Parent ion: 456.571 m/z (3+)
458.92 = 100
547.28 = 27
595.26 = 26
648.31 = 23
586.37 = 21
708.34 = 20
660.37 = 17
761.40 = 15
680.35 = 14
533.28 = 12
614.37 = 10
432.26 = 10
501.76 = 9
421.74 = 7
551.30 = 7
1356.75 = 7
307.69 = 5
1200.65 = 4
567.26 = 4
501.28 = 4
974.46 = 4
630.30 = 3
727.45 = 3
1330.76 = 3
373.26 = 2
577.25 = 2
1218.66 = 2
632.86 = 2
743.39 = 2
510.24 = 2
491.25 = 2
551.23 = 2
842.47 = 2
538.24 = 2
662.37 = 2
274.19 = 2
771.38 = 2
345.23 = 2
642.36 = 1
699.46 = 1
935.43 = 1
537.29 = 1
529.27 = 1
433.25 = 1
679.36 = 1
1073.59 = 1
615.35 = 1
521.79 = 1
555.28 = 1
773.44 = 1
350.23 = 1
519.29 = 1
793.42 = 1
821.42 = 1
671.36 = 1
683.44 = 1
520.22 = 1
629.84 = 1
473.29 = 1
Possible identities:
  MAQYLTDILGDK | likely
Neutral mass: 1366.691 Da
Peaks accounted for: b6 708.34, y6 660.37, y7 761.40, a6 680.35, y11-H2O 1218.66, y7-H2O 743.39, y6-H2O 642.36, y9^2+ 519.29

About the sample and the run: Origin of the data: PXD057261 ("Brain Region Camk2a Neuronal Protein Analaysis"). Sample origin: Mus musculus. Brain tissue sonicated in urea/SDS lysis buffer, lipid and nucleic acid removal, pre-clearing, enrichment of azide-labelled proteins on DBCO agarose beads, digestion, desalting; nanoElute C18 25 cm, 32 min gradient, timsTOF Pro DDA-PASEF. Experimental condition: extract: BONCAT-labelled protein enrichment (DBCO beads). Cleavage enzyme: trypsin. These spectra were measured on timsTOF Pro.